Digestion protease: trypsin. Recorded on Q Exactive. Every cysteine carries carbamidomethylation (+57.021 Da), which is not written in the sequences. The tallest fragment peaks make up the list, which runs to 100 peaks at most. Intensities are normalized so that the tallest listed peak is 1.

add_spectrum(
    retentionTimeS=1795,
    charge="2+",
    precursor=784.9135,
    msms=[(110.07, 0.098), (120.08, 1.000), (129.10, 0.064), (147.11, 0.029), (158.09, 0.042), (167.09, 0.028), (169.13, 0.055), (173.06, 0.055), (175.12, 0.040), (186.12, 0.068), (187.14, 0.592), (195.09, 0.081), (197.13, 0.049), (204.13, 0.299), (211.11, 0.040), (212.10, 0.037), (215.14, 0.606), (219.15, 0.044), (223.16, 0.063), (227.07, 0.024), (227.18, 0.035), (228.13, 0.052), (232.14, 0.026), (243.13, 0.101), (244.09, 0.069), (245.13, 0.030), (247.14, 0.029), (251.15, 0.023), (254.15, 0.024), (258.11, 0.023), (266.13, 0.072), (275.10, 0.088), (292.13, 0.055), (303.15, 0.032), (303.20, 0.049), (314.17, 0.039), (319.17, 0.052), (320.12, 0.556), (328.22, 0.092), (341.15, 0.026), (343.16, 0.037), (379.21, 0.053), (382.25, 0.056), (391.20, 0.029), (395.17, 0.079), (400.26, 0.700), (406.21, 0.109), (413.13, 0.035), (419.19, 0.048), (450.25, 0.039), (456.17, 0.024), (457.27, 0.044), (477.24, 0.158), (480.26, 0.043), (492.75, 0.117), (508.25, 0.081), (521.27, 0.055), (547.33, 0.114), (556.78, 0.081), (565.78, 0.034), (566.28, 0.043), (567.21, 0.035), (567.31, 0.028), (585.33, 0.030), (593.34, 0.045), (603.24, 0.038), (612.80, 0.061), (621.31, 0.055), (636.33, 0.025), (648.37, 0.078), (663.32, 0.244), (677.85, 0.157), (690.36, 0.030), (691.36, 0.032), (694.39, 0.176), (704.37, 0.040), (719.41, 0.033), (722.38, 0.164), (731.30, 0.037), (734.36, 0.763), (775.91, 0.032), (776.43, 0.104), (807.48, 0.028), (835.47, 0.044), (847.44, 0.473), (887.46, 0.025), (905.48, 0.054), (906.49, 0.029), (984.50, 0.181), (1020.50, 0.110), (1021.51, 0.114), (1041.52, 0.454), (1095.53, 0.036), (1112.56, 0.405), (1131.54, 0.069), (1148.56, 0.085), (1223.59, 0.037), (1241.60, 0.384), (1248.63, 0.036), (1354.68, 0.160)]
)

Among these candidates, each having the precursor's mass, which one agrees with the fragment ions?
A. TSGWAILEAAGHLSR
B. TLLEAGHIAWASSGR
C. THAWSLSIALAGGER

The answer is B, TLLEAGHIAWASSGR. b and y ions matched: 1 for A, 24 for B and 1 for C.

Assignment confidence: 0.99
Assignments: immonium H 110.07, y1-NH3 158.09, internal GH-CO 167.09, y1 175.12, a2 187.14, internal GH 195.09, b2-H2O 197.13, b2 215.14, internal HI-CO 223.16, internal LL 227.18, y2 232.14, internal LE 243.13, internal HI 251.15, internal EAG 258.11, internal AGH 266.13, internal LEA 314.17, y3 319.17, b3 328.22, internal AGHI 379.21, internal EAGH 395.17, y4 406.21, b4 457.27, y5 477.24, y9^2+ 492.75, y10^2+ 521.27, y11^2+ 556.78, b6-H2O 567.31, b6 585.33, y12^2+ 621.31, y6 663.32, y13^2+ 677.85, a7 694.39, b7-H2O 704.37, b7 722.38, y7 734.36, prec-H2O^2+ 775.91, a8 807.48, b8 835.47, y8 847.44, y9 984.50, y10 1041.52, y11-NH3 1095.53, y11 1112.56, y12-H2O 1223.59, y12 1241.60, y13 1354.68
Apparently also in the isolation window: DGFVQDEGATFPVGK/2 at m/z 783.88, with y1 147.11, b2 173.06, y2 204.13, y3 303.20, b3 320.12, y4 400.26, b4 419.19, y5 547.33, y6 648.37, y7 719.41, y8 776.43, y9 905.48, y10 1020.50, y11 1148.56